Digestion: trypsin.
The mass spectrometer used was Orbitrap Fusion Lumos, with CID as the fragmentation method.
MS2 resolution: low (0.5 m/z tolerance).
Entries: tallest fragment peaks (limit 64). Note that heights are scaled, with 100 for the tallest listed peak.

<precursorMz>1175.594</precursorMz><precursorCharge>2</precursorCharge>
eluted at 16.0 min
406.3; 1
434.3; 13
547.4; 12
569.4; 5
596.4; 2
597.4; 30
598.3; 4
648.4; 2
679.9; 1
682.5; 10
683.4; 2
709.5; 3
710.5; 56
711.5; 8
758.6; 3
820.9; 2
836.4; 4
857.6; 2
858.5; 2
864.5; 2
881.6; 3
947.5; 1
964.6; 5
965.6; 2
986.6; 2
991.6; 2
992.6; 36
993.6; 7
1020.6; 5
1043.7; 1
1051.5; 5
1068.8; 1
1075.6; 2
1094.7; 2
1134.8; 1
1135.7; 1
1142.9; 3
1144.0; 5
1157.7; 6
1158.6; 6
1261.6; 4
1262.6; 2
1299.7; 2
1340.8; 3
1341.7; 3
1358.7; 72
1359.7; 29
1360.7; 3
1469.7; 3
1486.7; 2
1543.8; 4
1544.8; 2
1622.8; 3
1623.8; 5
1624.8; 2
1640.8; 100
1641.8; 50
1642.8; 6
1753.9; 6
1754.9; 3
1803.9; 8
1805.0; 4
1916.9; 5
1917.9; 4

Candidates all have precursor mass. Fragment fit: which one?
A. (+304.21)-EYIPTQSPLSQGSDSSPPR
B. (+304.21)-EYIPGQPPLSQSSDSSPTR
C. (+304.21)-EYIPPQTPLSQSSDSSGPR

Pick B, (+304.21)-EYIPGQPPLSQSSDSSPTR.

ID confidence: high
Peak annotations:
1640.8 → y16
1358.7 → y13
710.5 → b3
1641.8 → y16 iso1
992.6 → b6
597.4 → b2
1359.7 → y13 iso1
434.3 → b1
547.4 → y5
682.5 → a3
1803.9 → b14
711.5 → b3 iso1
993.6 → b6 iso1
1158.6 → a8
1753.9 → y17
1051.5 → y10
1623.8 → y16-NH3
1916.9 → y18
569.4 → a2
1261.6 → y12
1805.0 → b14 iso1
1543.8 → y15
836.4 → y8
1917.9 → y18 iso1
598.3 → b2 iso1
1340.8 → y13-H2O
1622.8 → y16-H2O
1754.9 → y17 iso1
1469.7 → y14-NH3
1299.7 → b9
864.5 → b5
1544.8 → y15 iso1
1624.8 → y16-NH3 iso1
1262.6 → y12 iso1
406.3 → a1
947.5 → y9-NH3